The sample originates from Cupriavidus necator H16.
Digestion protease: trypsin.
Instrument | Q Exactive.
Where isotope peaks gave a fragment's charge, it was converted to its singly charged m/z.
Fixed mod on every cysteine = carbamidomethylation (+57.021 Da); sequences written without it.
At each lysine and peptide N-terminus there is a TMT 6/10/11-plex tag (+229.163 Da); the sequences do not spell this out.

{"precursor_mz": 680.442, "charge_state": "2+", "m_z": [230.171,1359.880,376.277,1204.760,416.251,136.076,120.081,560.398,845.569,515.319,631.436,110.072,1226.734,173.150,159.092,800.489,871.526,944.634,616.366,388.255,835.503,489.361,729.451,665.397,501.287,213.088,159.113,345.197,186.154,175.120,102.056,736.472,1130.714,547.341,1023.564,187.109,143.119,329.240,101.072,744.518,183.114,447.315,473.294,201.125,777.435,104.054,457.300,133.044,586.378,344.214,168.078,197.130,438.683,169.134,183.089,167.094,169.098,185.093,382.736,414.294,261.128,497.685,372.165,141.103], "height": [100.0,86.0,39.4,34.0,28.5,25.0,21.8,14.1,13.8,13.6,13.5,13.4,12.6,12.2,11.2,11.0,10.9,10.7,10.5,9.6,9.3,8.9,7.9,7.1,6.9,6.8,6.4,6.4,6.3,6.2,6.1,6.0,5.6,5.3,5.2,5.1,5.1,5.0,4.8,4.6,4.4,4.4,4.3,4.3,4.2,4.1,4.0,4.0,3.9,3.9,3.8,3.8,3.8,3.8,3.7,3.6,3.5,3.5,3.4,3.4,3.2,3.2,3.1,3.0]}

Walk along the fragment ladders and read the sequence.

The neutral mass is 1358.869 Da for the 2+ precursor at m/z 680.442.

The y ladder begins at 19.018 (water plus a proton) and is read from the C-terminus:
y1 376.277: +357.259 = K(+229.16)
y2 489.361: +113.084 = L/I
y3 560.398: +71.037 = A
y4 631.436: +71.038 = A
y5 744.518: +113.082 = L/I
y6 845.569: +101.051 = T
y7 944.634: +99.065 = V
Delta mass, final y ion to intact peptide (MH+): 415.24 = W with the terminal +229.16

b ladder, read from the N-terminal end, beginning with a proton (1.007):
b1 416.251: +415.244 = W with the terminal +229.16
b2 515.319: +99.068 = V
b3 616.366: +101.047 = T
b4 729.451: +113.085 = L/I
b5 800.489: +71.038 = A
b6 871.526: +71.037 = A
From the last b ion to the whole peptide (MH+, less water): 470.34 = a mass that would fit K(+229.16) + L/I

It matches WVTLAALK, which is 1358.869 Da by calculation. The steps do not tell L from I, so the letters chosen there are not shown by the ladders.

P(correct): 99%
What each peak is: imm. W 159.092; whole tag 230.171; y1 376.277; a1 388.255; b1 416.251; y2 489.361; b2 515.319; y3 560.398; b3 616.366; y4 631.436; b4 729.451; y5 744.518; b5 800.489; y6 845.569; b6 871.526; y7 944.634; parent 1359.880